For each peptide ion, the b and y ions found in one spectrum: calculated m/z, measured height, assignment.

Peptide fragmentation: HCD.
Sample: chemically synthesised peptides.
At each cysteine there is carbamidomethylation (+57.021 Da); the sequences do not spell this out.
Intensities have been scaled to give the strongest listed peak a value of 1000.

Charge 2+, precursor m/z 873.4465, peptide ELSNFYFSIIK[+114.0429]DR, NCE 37
175.12  360 [y1]; 243.13  150 [b2]; 290.15  90 [y2]; 444.21  40 [b4]; 532.28  250 [y3]
591.28  70 [b5]; 645.37  360 [y4]; 754.34  10 [b6]; 758.45  210 [y5]; 845.48  730 [y6]
992.55  1000 [y7]; 1155.62  800 [y8]; 1302.68  250 [y9]; 1416.73  90 [y10]; 1503.76  110 [y11]

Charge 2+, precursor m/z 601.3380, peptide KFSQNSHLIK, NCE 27
147.11  393 [y1]; 260.20  483 [y2]; 276.17  157 [b2]; 363.20  79 [b3]; 373.28  180 [y3]
415.20  494 [b7 2+]; 471.74  1000 [b8 2+]; 510.34  67 [y4]; 528.29  652 [b9 2+]; 537.29  326 [y9 2+]
597.37  90 [y5]; 711.41  112 [y6]; 829.40  202 [b7]; 839.47  112 [y7]; 926.51  865 [y8]
942.48  472 [b8]; 1055.56  371 [b9]; 1073.57  730 [y9]

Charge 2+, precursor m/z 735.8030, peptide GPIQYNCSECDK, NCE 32
147.11  60 [y1]; 155.08  1000 [b2]; 262.14  100 [y2]; 268.17  270 [b3]; 396.22  170 [b4]
422.17  330 [y3]; 456.66  20 [y7 2+]; 551.21  130 [y4]; 559.29  40 [b5]; 602.22  30 [y9 2+]
638.24  250 [y5]; 673.33  20 [b6]; 707.29  80 [y11 2+]; 798.28  320 [y6]; 912.32  600 [y7]
1075.38  930 [y8]; 1203.44  470 [y9]; 1316.52  190 [y10]